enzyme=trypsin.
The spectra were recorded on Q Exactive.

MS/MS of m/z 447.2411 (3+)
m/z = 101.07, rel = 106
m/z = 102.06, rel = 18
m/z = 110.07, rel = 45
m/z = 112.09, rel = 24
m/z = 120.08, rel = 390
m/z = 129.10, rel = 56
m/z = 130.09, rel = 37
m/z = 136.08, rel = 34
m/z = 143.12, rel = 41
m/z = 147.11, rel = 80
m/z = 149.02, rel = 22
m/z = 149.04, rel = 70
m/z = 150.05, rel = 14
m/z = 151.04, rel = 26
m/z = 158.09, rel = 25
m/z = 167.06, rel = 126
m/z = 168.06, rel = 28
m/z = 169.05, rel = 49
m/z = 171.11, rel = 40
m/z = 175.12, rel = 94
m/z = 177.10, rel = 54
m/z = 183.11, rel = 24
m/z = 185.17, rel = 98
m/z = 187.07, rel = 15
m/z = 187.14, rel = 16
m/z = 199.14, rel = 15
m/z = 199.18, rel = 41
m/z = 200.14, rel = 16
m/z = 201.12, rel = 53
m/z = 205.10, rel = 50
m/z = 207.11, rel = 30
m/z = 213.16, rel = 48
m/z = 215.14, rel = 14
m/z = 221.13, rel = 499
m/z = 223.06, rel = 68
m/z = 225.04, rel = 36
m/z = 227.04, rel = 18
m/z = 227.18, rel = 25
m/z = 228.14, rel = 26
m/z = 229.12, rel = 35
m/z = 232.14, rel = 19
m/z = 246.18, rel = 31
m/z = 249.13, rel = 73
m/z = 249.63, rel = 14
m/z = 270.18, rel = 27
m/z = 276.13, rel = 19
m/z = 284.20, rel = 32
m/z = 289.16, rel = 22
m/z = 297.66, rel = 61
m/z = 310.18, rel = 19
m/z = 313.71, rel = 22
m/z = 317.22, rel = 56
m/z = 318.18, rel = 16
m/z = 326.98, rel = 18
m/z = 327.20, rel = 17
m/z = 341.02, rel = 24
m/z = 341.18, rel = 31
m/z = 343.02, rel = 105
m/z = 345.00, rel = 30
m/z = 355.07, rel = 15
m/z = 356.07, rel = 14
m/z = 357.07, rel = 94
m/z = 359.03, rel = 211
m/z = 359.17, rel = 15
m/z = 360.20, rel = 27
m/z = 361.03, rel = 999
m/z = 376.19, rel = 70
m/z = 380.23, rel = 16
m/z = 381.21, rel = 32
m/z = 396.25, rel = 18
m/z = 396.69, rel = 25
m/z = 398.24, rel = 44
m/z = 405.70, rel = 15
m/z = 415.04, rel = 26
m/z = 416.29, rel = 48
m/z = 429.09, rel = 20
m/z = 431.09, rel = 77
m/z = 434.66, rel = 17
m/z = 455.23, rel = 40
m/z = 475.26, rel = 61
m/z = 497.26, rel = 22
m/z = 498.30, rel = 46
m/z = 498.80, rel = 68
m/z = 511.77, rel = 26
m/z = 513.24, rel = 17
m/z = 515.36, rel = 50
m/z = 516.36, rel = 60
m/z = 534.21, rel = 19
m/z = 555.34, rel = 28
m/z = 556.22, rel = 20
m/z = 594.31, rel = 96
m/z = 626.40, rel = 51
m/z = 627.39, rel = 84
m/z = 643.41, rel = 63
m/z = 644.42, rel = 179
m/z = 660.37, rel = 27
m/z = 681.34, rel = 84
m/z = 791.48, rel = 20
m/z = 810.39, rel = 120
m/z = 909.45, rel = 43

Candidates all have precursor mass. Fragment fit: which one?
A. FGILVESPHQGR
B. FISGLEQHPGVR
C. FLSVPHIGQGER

Best fit: A
For the b and y ions, the match counts are 15 for A, 1 for B and 1 for C.

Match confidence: firm, 99%
Ion assignments:
* 101.07 = imm Q
* 102.06 = imm E
* 110.07 = imm H
* 112.09 = imm R-NH3
* 120.08 = imm F
* 158.09 = y1-NH3
* 175.12 = y1
* 177.10 = a2
* 205.10 = b2
* 232.14 = y2
* 284.20 = int GIL
* 297.66 = y5(2+)
* 318.18 = b3
* 341.18 = y6(2+)
* 360.20 = y3
* 396.69 = y7-H2O(2+)
* 405.70 = y7(2+)
* 455.23 = y8(2+)
* 497.26 = y4
* 511.77 = y9(2+)
* 594.31 = y5
* 681.34 = y6
* 810.39 = y7
* 909.45 = y8
Probable co-eluting peptide: TFQVVAVK (2+), giving y1 147.11, y2 246.18, y3 317.22, y4 416.29, y5 515.36, y6 643.41